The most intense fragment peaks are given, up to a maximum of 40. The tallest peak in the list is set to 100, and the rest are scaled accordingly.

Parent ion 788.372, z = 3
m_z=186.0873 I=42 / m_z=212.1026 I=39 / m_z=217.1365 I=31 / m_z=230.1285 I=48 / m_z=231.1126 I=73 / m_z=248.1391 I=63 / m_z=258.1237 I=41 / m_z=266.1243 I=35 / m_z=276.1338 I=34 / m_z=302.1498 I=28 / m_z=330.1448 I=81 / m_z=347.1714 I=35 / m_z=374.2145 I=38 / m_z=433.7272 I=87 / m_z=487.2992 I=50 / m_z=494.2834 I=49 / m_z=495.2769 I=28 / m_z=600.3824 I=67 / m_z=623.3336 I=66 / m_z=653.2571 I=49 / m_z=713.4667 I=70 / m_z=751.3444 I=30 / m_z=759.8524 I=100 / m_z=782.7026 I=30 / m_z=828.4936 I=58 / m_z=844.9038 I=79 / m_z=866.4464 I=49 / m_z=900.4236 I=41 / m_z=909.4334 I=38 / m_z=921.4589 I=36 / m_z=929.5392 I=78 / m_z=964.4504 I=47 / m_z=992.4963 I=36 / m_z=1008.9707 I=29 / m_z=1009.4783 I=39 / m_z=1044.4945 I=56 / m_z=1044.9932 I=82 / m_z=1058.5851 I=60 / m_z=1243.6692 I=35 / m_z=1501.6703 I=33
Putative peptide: QFAAEQGLPNYYDVGTDRYR 0.90
Modifications: none
Share of listed intensity explained: 57%
From protein: 3-isopropylmalate dehydratase, large subunit, putative (CT0614, Q8KER8)
Organism: Chlorobaculum tepidum
Neutral mass: 2362.094 Da
Stretches of unproven order: Q1-F2, A4-Q6, G7-L8, P9-D13, V14-D17, R18-R20
Marked peaks: [(186.0873, "internal-QG"), (212.1026, "internal-PN"), (248.1391, "a2"), (258.1237, "b2-H2O"), (276.1338, "b2"), (330.1448, "b3-NH3"), (347.1714, "b3"), (433.7272, "y7 2+"), (494.2834, "y3"), (653.2571, "internal-PNYYD"), (751.3444, "y12-NH3 2+"), (759.8524, "y12 2+"), (782.7026, "precursor-NH3 3+"), (844.9038, "y14 2+"), (866.4464, "y7"), (900.4236, "y15-NH3 2+"), (964.4504, "y8-NH3"), (1008.9707, "y17 2+"), (1009.4783, "y17 2+ 13C"), (1044.4945, "y18 2+"), (1044.9932, "y18 2+ 13C"), (1501.6703, "y12-NH3")]
Probably mixed in: IMIHQPSGGAQGQETDILIQAR, 3+, precursor 788.41. Ions: y3 374.2145, y4 487.2992, b4 495.2769, y5 600.3824, b5 623.3336, y6 713.4667, y7 828.4936, b9 921.4589, y8 929.5392, b10 992.4963, y9 1058.5851, y11 1243.6692

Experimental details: The sample comes from Chlorobaculum tepidum TLS. Proteolysis was carried out with trypsin. The spectra were recorded with HCD fragmentation.